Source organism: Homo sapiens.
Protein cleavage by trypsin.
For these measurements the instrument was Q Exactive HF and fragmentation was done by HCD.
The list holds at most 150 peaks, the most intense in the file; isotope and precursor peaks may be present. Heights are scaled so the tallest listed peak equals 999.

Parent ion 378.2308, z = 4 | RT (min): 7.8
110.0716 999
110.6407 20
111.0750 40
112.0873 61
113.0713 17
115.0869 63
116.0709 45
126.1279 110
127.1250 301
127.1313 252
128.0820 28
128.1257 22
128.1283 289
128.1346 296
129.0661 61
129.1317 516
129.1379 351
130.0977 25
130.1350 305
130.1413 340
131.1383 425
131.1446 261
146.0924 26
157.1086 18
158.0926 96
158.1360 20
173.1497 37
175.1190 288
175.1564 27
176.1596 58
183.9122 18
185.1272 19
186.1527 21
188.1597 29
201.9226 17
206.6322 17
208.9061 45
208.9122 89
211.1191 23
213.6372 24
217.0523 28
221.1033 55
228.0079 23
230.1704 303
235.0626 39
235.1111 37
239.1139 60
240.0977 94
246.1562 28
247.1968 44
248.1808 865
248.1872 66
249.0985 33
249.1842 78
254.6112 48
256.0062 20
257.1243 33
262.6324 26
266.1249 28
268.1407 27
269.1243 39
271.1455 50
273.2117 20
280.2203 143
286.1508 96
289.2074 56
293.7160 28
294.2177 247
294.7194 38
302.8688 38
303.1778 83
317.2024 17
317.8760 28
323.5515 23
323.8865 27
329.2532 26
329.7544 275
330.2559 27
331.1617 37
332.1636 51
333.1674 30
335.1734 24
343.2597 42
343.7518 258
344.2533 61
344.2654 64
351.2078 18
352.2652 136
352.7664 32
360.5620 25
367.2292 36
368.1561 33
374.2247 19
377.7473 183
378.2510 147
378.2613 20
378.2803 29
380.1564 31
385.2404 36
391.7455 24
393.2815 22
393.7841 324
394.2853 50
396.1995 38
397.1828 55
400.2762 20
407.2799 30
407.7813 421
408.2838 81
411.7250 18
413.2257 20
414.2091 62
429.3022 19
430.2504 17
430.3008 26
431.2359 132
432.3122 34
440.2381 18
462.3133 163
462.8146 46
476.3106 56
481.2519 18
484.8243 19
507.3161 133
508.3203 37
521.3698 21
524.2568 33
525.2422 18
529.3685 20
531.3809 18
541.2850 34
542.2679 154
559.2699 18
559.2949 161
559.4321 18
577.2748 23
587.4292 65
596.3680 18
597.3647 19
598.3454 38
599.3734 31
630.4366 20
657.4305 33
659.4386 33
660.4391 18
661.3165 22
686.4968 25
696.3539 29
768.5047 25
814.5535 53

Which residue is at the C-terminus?
R, arginine.

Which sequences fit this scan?
1. (+229.16)-K(+229.16)VQHQQQR (confident, 99%)

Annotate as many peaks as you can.
110.0716 imm(H)
111.0750 imm(H) M+1
112.0873 imm(R-NH3)
126.1279 reporter
127.1250 reporter
127.1313 reporter
128.1257 reporter
128.1283 reporter
128.1346 reporter
129.1317 reporter
129.1379 reporter
130.1350 reporter
130.1413 reporter
131.1383 reporter
131.1446 reporter
157.1086 y(1)-H2O
158.0926 y(1)-NH3
175.1190 y(1)
230.1704 tag ion
286.1508 y(2)-NH3
294.2177 b(1)++
294.7194 b(1)++ M+1
303.1778 y(2)
317.8760 b(4)+++
343.7518 b(2)++
344.2533 b(2)++ M+1
360.5620 b(5)+++
407.7813 b(3)++
408.2838 b(3)++ M+1
413.2257 y(3)-H2O
414.2091 y(3)-NH3
431.2359 y(3)
476.3106 b(4)++
541.2850 y(4)-H2O
542.2679 y(4)-NH3
559.2949 y(4)
559.4321 a(1)
587.4292 b(1)
686.4968 b(2)
696.3539 y(5)
814.5535 b(3)

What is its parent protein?
INO80 complex subunit D (INO80D, Q53TQ3), residues 525 to 532.